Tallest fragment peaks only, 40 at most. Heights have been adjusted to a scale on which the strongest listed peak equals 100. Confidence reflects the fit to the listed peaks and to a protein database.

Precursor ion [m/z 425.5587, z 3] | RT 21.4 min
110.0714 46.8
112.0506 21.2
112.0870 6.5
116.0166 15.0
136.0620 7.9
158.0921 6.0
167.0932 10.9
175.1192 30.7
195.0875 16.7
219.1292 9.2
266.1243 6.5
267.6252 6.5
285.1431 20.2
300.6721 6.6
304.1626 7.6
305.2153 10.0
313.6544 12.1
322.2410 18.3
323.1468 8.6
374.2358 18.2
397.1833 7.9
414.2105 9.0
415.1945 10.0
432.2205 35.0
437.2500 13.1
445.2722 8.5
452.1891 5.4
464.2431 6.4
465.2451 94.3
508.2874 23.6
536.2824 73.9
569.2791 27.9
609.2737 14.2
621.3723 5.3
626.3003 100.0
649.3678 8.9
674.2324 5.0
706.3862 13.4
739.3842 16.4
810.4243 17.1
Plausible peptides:
#1 [+304.2071]-C[+57.0215]AIGHQER 0.99
Formula: C46[13C]7H88N16[15N]2O16S | Monoisotopic mass: 1273.6522 Da | Share of listed intensity explained: 83% | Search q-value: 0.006 | Taxon: Bos taurus | Observed mass: 1273.654 Da | Specificity: one end was not made by the enzyme | Order not shown by the fragments: none
Fragment ions:
626.3003,y5
465.2451,b1
536.2824,b2
110.0714,immonium H
432.2205,y3
175.1192,y1
569.2791,y4
508.2874,a2
285.1431,y4++
810.4243,y7
195.0875,int. GH
739.3842,y6
609.2737,y5-NH3
706.3862,b4
437.2500,a1
313.6544,y5++
167.0932,int. GH-CO
415.1945,y3-NH3
305.2153,tag ion
414.2105,y3-H2O
649.3678,b3
323.1468,int. GHQ
304.1626,y2
112.0870,immonium R-NH3
266.1243,int. HQ
158.0921,y1-NH3
452.1891,int. GHQE
621.3723,a3

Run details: Sample source (organism): Homo sapiens. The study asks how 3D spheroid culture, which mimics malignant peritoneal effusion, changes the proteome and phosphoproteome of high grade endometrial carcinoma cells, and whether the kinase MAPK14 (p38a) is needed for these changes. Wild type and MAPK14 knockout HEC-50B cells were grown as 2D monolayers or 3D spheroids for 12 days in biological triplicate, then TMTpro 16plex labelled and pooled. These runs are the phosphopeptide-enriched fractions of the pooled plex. CSK lysis, reduction/alkylation, LysC/trypsin digestion, TMTpro 16plex labelling, pooling, high pH reversed-phase fractionation, Fe-NTA phosphopeptide enrichment; nanoLC on Aurora C18, 100 min gradient, Orbitrap Exploris 480 turboTMTpro, HCD. The sample: strain: HEC-50B; material: cells; time: 12 days culture; extract: phosphopeptides (Fe-NTA enrichment); mixed conditions: wild type and MAPK14 knockout, 2D monolayer and 3D spheroid; fraction: 3. Cleaved with trypsin. Acquired on Orbitrap Exploris 480 with HCD.